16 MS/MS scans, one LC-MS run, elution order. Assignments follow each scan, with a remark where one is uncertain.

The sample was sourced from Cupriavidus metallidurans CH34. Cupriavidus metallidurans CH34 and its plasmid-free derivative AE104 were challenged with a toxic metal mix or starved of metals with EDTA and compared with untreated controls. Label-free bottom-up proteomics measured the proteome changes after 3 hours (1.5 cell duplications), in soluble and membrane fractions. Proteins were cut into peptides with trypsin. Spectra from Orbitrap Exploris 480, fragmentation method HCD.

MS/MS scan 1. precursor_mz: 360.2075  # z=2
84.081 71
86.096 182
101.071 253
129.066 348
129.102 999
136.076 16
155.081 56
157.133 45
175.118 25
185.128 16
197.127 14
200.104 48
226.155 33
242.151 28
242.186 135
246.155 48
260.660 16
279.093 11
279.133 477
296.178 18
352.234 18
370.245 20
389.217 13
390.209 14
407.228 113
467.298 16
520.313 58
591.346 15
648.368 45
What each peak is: imm. K-NH3 = 84.081; imm. L/I = 86.096; a2 = 101.071; b2 = 129.066; imm. Y = 136.076; int. AL-CO = 157.133; int. AL = 185.128; b3 = 200.104; int. KP = 226.155; int. GAL = 242.151; int. LK = 242.186; y4^2 = 260.660; y2 = 279.133; y5^2 = 296.178; int. GALK = 370.245; y3-H2O = 389.217; y3 = 407.228; y4 = 520.313; y5 = 591.346; y6 = 648.368
Leading candidate: AGALKPY
Probability: 99%
Mass error: -1.3 ppm
Matched intensity: 62%

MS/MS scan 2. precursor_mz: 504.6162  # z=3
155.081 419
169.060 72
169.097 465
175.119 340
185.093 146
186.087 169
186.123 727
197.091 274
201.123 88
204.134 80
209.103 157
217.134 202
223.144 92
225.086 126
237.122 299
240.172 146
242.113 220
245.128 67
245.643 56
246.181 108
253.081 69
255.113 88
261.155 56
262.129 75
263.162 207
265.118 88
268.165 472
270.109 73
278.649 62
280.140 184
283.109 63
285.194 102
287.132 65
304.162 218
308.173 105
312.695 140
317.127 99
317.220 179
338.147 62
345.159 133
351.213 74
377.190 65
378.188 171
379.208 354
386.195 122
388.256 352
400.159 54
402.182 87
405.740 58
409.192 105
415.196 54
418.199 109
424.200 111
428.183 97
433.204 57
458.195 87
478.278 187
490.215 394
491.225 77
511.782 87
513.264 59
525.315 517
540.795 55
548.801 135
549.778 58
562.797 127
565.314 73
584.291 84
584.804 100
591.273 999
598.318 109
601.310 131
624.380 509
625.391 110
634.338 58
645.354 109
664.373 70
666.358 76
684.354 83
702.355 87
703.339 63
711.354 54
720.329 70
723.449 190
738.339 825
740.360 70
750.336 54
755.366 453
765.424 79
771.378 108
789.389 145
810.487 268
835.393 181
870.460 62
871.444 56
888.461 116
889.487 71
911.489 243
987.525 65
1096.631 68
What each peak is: y2 = 246.181; y5^2 = 263.162; b2-NH3 = 268.165; int. HAA = 280.140; b2 = 285.194; int. GQT = 287.132; int. VHA = 308.173; y6^2 = 312.695; int. MGQ = 317.127; y3 = 317.220; int. VHAA = 379.208; b7-H2O^2 = 386.195; y4 = 388.256; y8^2 = 405.740; y10-NH3^2 = 511.782; y5 = 525.315; y11^2 = 548.801; b10^2 = 562.797; b5-NH3 = 584.291; b11^2 = 598.318; b5 = 601.310; y6 = 624.380; b6-H2O = 684.354; b6 = 702.355; y7 = 723.449; b7-H2O = 771.378; b7 = 789.389; y8 = 810.487; b8-H2O = 870.460; b8-NH3 = 871.444; b8 = 888.461; b9 = 987.525; y11 = 1096.631
Leading candidate: VK(+57.02)MGQTSVVHAAVK
Probability: 70%
Alternative assignments: other, 30%

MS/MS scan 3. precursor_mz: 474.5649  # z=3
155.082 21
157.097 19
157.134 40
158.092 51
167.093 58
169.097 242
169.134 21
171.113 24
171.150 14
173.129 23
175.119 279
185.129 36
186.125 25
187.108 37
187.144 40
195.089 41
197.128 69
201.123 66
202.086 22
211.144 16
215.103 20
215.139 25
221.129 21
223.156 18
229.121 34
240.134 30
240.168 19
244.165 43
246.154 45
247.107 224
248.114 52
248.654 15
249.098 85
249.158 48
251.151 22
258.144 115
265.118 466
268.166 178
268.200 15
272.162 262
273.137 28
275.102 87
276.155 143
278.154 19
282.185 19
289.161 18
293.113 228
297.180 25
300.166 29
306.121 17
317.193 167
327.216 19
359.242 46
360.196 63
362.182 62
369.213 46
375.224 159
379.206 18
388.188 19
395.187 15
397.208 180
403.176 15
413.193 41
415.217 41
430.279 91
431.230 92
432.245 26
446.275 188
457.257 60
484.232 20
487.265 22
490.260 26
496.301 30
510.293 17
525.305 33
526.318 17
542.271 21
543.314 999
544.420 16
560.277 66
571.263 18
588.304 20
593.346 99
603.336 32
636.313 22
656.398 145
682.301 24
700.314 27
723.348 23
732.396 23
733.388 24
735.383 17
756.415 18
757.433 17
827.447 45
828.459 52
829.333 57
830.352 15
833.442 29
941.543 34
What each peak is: y1-NH3 = 158.092; y1 = 175.119; y2 = 246.154; y3-NH3 = 300.166; y3 = 317.193; b3-H2O = 395.187; b3 = 413.193; y4 = 430.279; b4 = 484.232; b5 = 571.263; y5 = 593.346; b6-H2O = 682.301; b6 = 700.314; b7 = 829.333
Leading candidate: (+57.02)-AFHASEEYLAAR
Probability: 20%
Alternative assignments: AFH(+57.02)ASEEYLAAR, 15%; other, 65%
The doubt is over which residue is modified.

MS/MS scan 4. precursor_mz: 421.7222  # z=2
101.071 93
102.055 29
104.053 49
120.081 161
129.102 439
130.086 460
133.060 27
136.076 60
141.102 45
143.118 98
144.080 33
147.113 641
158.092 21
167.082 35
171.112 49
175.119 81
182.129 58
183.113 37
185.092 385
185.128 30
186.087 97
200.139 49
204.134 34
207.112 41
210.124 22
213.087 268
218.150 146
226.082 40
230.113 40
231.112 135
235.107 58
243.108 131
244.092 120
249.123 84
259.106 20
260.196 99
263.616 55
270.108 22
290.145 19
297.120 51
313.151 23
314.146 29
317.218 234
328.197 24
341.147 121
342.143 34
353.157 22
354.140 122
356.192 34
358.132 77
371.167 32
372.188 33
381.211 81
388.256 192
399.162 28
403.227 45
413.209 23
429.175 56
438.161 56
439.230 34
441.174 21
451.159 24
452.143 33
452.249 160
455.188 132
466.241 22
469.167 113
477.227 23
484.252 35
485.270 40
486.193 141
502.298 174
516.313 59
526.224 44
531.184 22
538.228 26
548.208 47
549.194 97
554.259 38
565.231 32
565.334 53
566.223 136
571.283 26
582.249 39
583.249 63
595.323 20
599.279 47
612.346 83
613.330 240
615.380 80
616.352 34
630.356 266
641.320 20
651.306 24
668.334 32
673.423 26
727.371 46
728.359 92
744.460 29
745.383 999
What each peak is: imm. Q = 101.071; y1-H2O = 129.102; y1-NH3 = 130.086; int. GI-CO = 143.118; y1 = 147.113; int. NA-CO = 158.092; int. GI = 171.112; a2 = 185.092; int. NA = 186.087; b2 = 213.087; int. QN = 243.108; int. DQ = 244.092; y2 = 260.196; a3 = 313.151; int. QNA = 314.146; y3 = 317.218; b3 = 341.147; int. NAGI = 356.192; int. DQN = 358.132; int. QNAG = 371.167; y4 = 388.256; precursor-NH3^2 = 413.209; int. DQNA = 429.175; b4-NH3 = 438.161; b4 = 455.188; y5-NH3 = 485.270; y5 = 502.298; b5 = 526.224; b6-H2O = 565.231; b6-NH3 = 566.223; b6 = 583.249; y6-NH3 = 613.330; y6 = 630.356; y7-H2O = 727.371; y7-NH3 = 728.359; y7 = 745.383
Leading candidate: PDQNAGIK
Probability: 99%
Mass error: +0.6 ppm
Matched intensity: 65%

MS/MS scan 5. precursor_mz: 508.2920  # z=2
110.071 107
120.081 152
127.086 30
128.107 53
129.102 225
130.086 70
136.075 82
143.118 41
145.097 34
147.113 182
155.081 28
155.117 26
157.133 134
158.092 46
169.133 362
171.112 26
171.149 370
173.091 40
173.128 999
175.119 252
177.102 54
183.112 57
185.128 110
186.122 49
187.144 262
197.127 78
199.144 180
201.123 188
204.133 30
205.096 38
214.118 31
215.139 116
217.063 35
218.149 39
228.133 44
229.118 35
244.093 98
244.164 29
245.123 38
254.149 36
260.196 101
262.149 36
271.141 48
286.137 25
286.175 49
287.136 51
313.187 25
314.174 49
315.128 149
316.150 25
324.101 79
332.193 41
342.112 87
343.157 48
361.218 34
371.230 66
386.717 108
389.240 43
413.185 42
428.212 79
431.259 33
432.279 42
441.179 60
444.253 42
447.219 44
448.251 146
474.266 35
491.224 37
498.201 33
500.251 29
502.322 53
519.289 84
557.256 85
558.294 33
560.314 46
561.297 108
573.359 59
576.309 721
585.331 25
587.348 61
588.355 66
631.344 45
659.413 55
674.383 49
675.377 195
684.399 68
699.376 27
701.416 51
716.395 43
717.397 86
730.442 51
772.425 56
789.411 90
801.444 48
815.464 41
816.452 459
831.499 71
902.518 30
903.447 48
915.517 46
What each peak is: y1-H2O = 129.102; y1-NH3 = 130.086; y1 = 147.113; y2-H2O = 186.122; a2 = 187.144; b2-H2O = 197.127; y2 = 204.133; b2 = 215.139; b3 = 286.175; y3 = 332.193; y4 = 447.219; y5 = 560.314; y6 = 631.344; b7 = 684.399; y8 = 801.444
Leading candidate: TLAVALN(+0.98)QGK
Probability: 90%
Mass error: -1.5 ppm
Matched intensity: 14%

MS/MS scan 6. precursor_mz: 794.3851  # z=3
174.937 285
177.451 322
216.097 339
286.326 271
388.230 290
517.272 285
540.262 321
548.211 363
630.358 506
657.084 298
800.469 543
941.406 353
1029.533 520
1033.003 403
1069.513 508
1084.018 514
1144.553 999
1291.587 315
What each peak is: b2 = 216.097; y3 = 388.230; y4 = 517.272; y5 = 630.358; y7 = 800.469; y9 = 1029.533; y19^2 = 1033.003; b10 = 1069.513; y10 = 1144.553
Leading candidate: NTTDQARPANPADNDGIIENVR
Probability: 90%
Mass error: -1.4 ppm
Matched intensity: 59%

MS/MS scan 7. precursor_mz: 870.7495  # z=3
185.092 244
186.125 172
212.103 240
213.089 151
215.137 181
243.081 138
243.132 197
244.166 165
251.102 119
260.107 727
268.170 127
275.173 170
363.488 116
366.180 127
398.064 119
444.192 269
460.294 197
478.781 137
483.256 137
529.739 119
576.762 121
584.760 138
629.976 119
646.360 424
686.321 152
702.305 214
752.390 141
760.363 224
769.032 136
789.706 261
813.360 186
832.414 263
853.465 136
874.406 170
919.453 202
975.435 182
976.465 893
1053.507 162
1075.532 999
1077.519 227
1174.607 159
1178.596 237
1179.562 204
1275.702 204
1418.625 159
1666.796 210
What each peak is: int. PS = 185.092; y2-H2O = 186.125; b2-NH3 = 243.081; b2 = 260.107; y3 = 275.173; b4-H2O = 444.192; y4 = 460.294; int. PSGLQ = 483.256; y15^2 = 760.363; y8 = 832.414; y9 = 919.453; y10 = 976.465; y11 = 1075.532; y12 = 1174.607; b13-H2O = 1418.625; y16 = 1666.796
Leading candidate: MQTTPSGLQFEDTVVGSGDEAK(+57.02)AGK
Probability: 35%
Alternative assignments: other, 65%

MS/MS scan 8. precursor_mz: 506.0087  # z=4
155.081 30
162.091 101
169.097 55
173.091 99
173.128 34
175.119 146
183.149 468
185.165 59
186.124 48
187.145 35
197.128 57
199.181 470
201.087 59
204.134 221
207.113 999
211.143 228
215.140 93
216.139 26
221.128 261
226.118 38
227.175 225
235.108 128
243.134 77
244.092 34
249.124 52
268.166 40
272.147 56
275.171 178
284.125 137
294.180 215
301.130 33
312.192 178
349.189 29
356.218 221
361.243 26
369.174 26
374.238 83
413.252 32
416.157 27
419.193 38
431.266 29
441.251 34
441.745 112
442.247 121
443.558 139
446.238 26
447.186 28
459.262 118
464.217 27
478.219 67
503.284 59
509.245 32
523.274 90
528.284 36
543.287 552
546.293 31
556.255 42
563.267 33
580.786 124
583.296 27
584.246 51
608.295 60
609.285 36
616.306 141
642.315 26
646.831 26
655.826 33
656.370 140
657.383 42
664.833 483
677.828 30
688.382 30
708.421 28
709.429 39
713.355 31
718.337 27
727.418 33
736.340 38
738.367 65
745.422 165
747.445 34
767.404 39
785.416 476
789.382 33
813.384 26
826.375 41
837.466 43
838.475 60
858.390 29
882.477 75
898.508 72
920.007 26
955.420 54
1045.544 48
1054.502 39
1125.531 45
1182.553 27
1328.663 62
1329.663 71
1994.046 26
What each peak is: y2-H2O = 186.124; y2 = 204.134; a2 = 207.113; b2 = 235.108; y3 = 275.171; int. PAD = 284.125; int. PLT-H2O = 294.180; int. PLT = 312.192; y9^3 = 349.189; y4 = 374.238; int. DYH = 416.157; y8^2 = 441.745; y8^2 M+1 = 442.247; y12^3 = 443.558; int. PADY = 447.186; int. FPLT = 459.262; y5 = 503.284; int. HGK(+57.02)E = 509.245; y9^2 = 523.274; b5-H2O = 528.284; b5 = 546.293; y10^2 = 580.786; int. PADYH = 584.246; y11^2 = 616.306; y12-H2O^2 = 655.826; y12^2 = 664.833; y7-H2O = 727.418; y13^2 = 738.367; y7 = 745.422; y8 = 882.477; y9 = 1045.544; y12 = 1328.663; y12 M+1 = 1329.663
Leading candidate: SFPLTFPADYHGK(+57.02)EVAGK
Probability: 75%
Alternative assignments: other, 25%

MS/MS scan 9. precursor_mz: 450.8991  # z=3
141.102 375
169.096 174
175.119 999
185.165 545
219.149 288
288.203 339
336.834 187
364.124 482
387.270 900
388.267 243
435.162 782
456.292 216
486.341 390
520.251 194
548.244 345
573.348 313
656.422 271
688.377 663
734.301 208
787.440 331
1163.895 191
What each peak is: y1 = 175.119; y2 = 288.203; b3 = 364.124; y3 = 387.270; b4 = 435.162; y4 = 486.341; a5 = 520.251; b5 = 548.244; b7 = 734.301
Leading candidate: (-18.01)-EHDALADMVVLR
Probability: 65%
Alternative assignments: other, 35%

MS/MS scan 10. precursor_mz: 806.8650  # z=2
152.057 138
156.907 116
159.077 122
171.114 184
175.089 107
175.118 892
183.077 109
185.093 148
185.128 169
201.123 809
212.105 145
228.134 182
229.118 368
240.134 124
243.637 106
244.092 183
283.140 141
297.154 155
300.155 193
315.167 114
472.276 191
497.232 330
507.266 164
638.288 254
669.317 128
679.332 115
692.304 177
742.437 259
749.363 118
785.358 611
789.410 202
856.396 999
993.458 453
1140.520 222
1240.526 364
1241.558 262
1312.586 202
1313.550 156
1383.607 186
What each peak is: y1 = 175.118; int. LA = 185.128; a2 = 201.123; b2 = 229.118; int. AGD = 244.092; b3 = 300.155; y8^2 = 497.232; y5 = 638.288; y12^2 = 692.304; y6 = 785.358; y7 = 856.396; y8 = 993.458; y9 = 1140.520; y11 = 1312.586; y12 = 1383.607
Leading candidate: DLAGDFHAFYNADR via the M+1 peak
Probability: 99%
Matched intensity: 61%

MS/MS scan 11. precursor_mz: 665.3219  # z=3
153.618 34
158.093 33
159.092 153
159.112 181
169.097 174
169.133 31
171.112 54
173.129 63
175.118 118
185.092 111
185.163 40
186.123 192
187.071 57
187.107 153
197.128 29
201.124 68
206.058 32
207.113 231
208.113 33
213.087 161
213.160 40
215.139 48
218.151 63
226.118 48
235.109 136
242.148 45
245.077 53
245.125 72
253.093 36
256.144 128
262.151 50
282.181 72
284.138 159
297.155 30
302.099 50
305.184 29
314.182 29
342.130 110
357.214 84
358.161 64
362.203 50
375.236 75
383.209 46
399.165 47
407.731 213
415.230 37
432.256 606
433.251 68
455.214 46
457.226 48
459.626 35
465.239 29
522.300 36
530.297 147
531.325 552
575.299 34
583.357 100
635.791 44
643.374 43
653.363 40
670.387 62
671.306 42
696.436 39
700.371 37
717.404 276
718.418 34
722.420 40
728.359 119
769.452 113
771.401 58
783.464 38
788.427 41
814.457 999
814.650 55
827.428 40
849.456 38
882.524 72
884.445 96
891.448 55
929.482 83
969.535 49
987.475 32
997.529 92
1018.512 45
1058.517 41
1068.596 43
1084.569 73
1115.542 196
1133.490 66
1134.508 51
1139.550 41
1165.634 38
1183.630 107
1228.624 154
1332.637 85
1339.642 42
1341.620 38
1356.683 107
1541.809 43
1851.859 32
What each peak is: a2 = 185.092; y2-NH3 = 201.124; b2 = 213.087; y2 = 218.151; y3 = 305.184; b3 = 342.130; y4 = 362.203; y5-H2O = 415.230; b4 = 455.214; y6 = 530.297; y12^2 = 635.791; y7 = 643.374; b6 = 653.363; y13^2 = 671.306; y17^2 = 891.448; y13 = 1341.620
Leading candidate: PDEIVVAHDEMDLPAGSAK
Probability: 90%
Mass error: -1.2 ppm
Matched intensity: 12%

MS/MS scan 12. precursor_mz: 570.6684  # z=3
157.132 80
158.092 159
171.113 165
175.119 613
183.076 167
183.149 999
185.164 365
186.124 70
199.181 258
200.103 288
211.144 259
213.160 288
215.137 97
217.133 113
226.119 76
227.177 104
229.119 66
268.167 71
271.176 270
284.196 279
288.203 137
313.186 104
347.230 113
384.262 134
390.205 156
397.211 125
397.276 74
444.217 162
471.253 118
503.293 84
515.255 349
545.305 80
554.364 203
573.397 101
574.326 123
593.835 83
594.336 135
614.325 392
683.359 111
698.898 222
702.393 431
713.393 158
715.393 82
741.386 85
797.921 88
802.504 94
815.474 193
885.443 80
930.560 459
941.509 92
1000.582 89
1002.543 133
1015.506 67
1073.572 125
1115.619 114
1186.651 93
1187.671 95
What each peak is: y1-NH3 = 158.092; y1 = 175.119; a2 = 185.164; int. GAA = 200.103; b2 = 213.160; int. LGAA = 313.186; y4 = 390.205; int. PLAD = 397.211; int. DK(+57.02)LG = 471.253; y5 = 503.293; y6 = 574.326; y12^2 = 593.835; y14^2 = 698.898; y8 = 702.393; y9 = 815.474; y10 = 1000.582; y11 = 1115.619; y12 = 1186.651
Leading candidate: VLTPLADK(+57.02)LGAALGASR
Probability: 75%
Alternative assignments: other, 25%

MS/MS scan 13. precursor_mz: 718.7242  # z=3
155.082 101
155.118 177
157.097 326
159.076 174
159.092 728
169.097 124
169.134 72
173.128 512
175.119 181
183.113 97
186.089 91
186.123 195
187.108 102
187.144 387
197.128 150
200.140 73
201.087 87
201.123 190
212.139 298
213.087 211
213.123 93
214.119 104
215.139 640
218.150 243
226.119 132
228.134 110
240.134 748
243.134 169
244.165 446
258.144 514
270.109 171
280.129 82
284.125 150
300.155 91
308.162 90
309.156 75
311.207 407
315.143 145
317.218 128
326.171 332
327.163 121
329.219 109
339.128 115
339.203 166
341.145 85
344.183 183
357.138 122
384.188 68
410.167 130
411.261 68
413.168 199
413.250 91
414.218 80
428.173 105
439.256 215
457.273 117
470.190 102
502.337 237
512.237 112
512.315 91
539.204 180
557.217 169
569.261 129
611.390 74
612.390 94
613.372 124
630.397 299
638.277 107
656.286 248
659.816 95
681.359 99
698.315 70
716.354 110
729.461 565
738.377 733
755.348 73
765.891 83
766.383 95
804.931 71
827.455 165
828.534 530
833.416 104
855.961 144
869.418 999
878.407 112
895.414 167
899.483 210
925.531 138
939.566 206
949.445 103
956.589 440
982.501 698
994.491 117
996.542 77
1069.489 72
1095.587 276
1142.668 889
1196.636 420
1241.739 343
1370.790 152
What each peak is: b2 = 157.097; imm. W = 159.092; y2-H2O = 200.140; y2-NH3 = 201.123; y2 = 218.150; b3-H2O = 240.134; b3 = 258.144; int. GPD = 270.109; int. PDA = 284.125; int. AEV = 300.155; y3 = 317.218; b4-H2O = 339.203; int. GPDA = 341.145; int. SGPD = 357.138; int. PDAE = 413.168; int. VQK(+57.02) = 413.250; y4 = 502.337; int. PDAEV = 512.237; int. VVQK(+57.02) = 512.315; y5-NH3 = 613.372; y5 = 630.397; int. PDAEVW = 698.315; y6 = 729.461; b9-H2O = 766.383; y14^2 = 827.455; y7 = 828.534; y15^2 = 855.961; b10-H2O = 895.414; y16^2 = 899.483; y8-NH3 = 939.566; y8 = 956.589; b11-H2O = 994.491; y9 = 1142.668; y10 = 1241.739; y11 = 1370.790
Leading candidate: VGTVSGPDAEVWQVVQK(+57.02)VAK
Probability: 90%
Mass error: +1.3 ppm
Matched intensity: 42%

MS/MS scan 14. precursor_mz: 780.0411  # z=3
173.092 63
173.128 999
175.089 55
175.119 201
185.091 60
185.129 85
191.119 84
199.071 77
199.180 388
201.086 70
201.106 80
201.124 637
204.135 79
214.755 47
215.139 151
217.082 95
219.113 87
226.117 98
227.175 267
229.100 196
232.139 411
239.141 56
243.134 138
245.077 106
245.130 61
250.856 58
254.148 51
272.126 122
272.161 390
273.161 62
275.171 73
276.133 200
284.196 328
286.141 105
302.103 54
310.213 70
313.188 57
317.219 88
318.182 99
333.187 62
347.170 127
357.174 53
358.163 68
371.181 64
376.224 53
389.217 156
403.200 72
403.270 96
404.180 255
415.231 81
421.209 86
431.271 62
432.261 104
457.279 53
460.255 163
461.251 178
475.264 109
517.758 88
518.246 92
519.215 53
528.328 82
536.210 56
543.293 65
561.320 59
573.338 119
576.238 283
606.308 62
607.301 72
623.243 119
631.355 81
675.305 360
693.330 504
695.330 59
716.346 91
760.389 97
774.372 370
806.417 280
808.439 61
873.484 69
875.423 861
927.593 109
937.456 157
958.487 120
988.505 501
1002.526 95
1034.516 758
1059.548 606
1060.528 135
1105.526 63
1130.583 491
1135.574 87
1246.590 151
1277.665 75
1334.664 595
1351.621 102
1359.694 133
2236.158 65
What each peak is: a2 = 173.128; y1 = 175.119; b2 = 201.124; b3-H2O = 254.148; int. AAE = 272.126; b3 = 272.161; int. DVA = 286.141; y3 = 333.187; y7^2 = 347.170; int. DVAA = 357.174; b4 = 403.200; y5 = 475.264; y10^2 = 517.758; y6 = 606.308; y7 = 693.330; precursor-NH3^3 = 774.372; y8 = 806.417; y9 = 937.456; y10 = 1034.516; y11 = 1135.574; y12-H2O = 1246.590; y13 = 1351.621
Leading candidate: SLAMVDVAAESETPMISMAASAR
Probability: 99%
Mass error: +0.0 ppm
Matched intensity: 33%

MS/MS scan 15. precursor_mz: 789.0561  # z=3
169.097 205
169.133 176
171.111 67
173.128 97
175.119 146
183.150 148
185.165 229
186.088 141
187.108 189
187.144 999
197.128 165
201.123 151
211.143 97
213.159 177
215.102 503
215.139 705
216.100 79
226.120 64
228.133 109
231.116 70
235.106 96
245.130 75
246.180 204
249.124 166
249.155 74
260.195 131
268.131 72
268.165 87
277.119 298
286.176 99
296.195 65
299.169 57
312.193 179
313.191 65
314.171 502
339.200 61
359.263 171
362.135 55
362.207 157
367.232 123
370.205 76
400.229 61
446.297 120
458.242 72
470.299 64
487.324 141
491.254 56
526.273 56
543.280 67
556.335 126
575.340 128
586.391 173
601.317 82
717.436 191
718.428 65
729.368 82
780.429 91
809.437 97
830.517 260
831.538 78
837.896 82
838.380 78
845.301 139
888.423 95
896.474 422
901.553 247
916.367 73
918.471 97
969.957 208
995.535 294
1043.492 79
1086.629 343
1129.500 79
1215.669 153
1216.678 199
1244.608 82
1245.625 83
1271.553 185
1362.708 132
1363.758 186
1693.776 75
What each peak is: a2 = 187.108; b2 = 215.102; y4-NH3^2 = 215.139; y2 = 246.180; a3 = 286.176; b3 = 314.171; y3 = 359.263; y4 = 446.297; y5 = 575.340; y7 = 809.437; y15^2 = 837.896; y16^2 = 888.423; y8 = 896.474; y17^2 = 969.957; y9 = 995.535; b11 = 1271.553
Leading candidate: VDVIYTNTDNNVVSAYESLVK plus a sodium ion in place of a proton (+21.982 Da), site not determined
Probability: 90%

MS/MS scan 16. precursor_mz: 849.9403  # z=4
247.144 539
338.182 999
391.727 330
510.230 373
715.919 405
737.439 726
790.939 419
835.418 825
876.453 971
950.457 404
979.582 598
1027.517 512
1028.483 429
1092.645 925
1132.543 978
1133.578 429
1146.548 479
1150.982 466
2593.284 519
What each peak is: y7 = 737.439; b7 = 835.418; y10 = 1092.645; b10 = 1132.543
Leading candidate: LSEKYDVPAEWLTLGN(+0.98)GSNDILELAAHALVR via the M+1 peak
Probability: 50%
Alternative assignments: LSEKYDVPAEWLTLGNGSN(+0.98)DILELAAHALVR via the M+1 peak, 10%; other, 40%